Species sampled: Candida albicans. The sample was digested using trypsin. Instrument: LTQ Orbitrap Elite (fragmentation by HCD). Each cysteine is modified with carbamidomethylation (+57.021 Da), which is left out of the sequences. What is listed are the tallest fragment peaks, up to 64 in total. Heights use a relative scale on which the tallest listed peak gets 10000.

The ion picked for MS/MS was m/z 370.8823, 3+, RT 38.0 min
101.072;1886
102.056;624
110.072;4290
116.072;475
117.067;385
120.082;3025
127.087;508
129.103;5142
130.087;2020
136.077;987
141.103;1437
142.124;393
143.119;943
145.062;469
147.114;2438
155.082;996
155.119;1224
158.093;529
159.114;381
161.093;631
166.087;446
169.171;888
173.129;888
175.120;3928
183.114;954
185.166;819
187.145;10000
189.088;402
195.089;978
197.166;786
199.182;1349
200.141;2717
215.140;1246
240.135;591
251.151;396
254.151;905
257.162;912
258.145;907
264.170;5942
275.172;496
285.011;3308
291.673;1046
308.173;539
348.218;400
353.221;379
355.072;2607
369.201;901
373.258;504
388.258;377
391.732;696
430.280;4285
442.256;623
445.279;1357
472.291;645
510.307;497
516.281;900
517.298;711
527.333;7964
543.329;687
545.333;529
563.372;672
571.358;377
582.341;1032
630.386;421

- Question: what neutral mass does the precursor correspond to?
  In daltons, 1109.625, from (m/z − 1.00728) × 3.

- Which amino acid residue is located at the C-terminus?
  It is lysine (K).

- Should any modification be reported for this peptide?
  No, there is none to report.

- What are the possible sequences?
  NITSLHGLQK
Probability: 0.99
Other candidates: n/a

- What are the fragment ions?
  101.07 is imm(Q) | 110.07 is imm(H) | 129.10 is y1-H2O | 130.09 is y1-NH3 | 147.11 is y1 | 200.14 is a2 | 257.16 is y2-H2O | 258.15 is y2-NH3 | 275.17 is y2 | 291.67 is y5²⁺ | 348.22 is y6²⁺ | 388.26 is y3 | 391.73 is y7²⁺ | 442.26 is y8²⁺ | 445.28 is y4 | 582.34 is y5

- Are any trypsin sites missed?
  No missed cleavages.